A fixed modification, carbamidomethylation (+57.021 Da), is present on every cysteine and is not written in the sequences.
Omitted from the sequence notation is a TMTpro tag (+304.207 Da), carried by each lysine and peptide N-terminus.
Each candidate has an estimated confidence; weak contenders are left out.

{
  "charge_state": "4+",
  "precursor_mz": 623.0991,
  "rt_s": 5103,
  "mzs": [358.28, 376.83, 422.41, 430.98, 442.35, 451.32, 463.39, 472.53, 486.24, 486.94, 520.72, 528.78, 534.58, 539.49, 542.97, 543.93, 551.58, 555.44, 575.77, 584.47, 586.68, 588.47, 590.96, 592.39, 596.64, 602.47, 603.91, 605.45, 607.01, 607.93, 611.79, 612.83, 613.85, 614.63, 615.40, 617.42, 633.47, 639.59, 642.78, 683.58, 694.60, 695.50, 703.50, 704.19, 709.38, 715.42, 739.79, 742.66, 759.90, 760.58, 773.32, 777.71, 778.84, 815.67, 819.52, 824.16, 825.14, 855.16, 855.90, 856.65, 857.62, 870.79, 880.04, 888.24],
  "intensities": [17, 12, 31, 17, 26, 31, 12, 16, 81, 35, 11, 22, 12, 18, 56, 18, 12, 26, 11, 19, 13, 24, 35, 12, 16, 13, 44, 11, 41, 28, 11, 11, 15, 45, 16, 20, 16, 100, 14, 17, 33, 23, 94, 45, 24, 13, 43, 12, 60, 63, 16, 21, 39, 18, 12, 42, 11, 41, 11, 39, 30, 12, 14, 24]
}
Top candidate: HLCQQLQAEQAAAEKR (almost certain)
Elemental formula: C93[13C]14H179N29[15N]4O32S
Theoretical neutral mass: 2488.3466 Da
Precursor error: +8.3 ppm
Bond coverage: 8 of 15
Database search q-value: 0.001
Source protein: Nuclear mitotic apparatus protein 1 (NUMA1, Q14980)
Stretches of unproven order: E9-R16
Peaks accounted for: b3++ at 358.28, b4++ at 422.41, b1 at 442.35, b6++ at 542.97, b2 at 555.44, y8++ at 603.91, b7++ at 607.01, y9++ at 639.59, y10++ at 703.50, b3 at 715.42, y11++ at 759.90, y12++ at 824.16, y13++ at 888.24

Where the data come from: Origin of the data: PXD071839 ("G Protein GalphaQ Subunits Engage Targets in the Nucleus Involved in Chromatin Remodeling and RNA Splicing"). The sample under study is from Homo sapiens. Conditions of this sample: strain: HEK293A; material: cells; extract: streptavidin pulldown of biotinylated proteins; multiplexed conditions: Galphaq(Q209L)-TurboID, Galphaq(wild type)-TurboID, TurboID-CaaX control. Proteolytic enzyme: trypsin. Mass spectrometer: Orbitrap Fusion. Fragmentation method: CID. Low-resolution MS/MS; allow 0.5 m/z on fragment masses.